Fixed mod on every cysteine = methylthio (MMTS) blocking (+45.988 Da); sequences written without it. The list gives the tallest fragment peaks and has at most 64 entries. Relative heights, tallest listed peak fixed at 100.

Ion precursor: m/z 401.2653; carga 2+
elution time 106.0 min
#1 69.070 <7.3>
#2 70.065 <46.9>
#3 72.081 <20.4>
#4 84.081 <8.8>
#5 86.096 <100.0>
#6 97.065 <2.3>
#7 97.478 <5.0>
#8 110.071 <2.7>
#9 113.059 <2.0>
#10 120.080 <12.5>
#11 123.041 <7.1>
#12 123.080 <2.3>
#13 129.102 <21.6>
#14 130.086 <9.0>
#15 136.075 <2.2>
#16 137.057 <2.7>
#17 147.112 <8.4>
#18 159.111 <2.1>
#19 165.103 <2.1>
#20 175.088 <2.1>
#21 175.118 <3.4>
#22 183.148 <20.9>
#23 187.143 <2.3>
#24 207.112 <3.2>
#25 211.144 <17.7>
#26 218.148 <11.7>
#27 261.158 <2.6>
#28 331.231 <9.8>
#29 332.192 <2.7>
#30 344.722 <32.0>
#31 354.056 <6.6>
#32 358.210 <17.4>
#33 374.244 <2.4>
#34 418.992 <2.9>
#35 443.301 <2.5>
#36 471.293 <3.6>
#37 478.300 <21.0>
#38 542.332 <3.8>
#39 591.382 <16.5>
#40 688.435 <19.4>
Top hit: IPLFIAK
Probability: 99%
Other candidates: none found
Mods: none
Elemental formula: C41H68N8O8
Theoretical neutral mass: 800.5160 Da
Mass error: +0.0 ppm
Bond coverage: 6 of 6
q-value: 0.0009
Source protein: Serine/threonine-protein phosphatase 2A 56 kDa regulatory subunit delta isoform (RTS1, P38903)
Position in protein: 289-295
Organism: Saccharomyces cerevisiae
Precursor neutral mass: 800.516 Da
Residues the ladder does not order: none
Interpreted peaks:
147.11: y1
218.15: y2
331.23: y3
478.30: y4
591.38: y5
688.44: y6
344.72: y6 2+
211.14: b2
471.29: b4
129.10: y1-H2O
130.09: y1-NH3
183.15: a2
443.30: a4
261.16: LF internal
332.19: FIA internal
358.21: PLF internal
374.24: LFI internal
542.33: PLFIA internal
70.07: imm P
84.08: imm K-NH3
86.10: imm L/I
120.08: imm F

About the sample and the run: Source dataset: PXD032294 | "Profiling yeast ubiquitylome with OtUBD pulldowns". Sampled organism(s): Saccharomyces cerevisiae. The sample: material: whole cell lysate, affinity pulldown eluate; medium: YPD; time: mid-exponential phase. Proteins were digested with trypsin. The instrument was Q Exactive.